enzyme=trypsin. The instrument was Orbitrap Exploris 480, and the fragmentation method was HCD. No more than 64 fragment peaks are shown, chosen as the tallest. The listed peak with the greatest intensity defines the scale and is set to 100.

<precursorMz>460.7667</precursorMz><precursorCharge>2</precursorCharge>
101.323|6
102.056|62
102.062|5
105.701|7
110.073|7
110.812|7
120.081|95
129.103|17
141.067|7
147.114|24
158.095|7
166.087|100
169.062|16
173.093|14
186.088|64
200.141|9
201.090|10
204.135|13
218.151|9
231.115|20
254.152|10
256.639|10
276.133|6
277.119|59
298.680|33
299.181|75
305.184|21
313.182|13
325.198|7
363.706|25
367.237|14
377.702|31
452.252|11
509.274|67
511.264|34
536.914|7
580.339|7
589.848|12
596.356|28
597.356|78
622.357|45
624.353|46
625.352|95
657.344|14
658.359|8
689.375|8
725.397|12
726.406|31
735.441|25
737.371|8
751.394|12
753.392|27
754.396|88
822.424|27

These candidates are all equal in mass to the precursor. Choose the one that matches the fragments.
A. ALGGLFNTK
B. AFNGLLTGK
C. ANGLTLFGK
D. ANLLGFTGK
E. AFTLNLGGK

D, namely ANLLGFTGK.

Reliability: 99%
Explained peaks:
- immonium F, 120.081
- y5, 509.274
- b2, 186.088
- y6, 622.357
- y7, 735.441
- y1, 147.114
- y3, 305.184
- y1-H2O, 129.103
- b2-NH3, 169.062
- y2, 204.135
- y4, 452.252
- a2, 158.095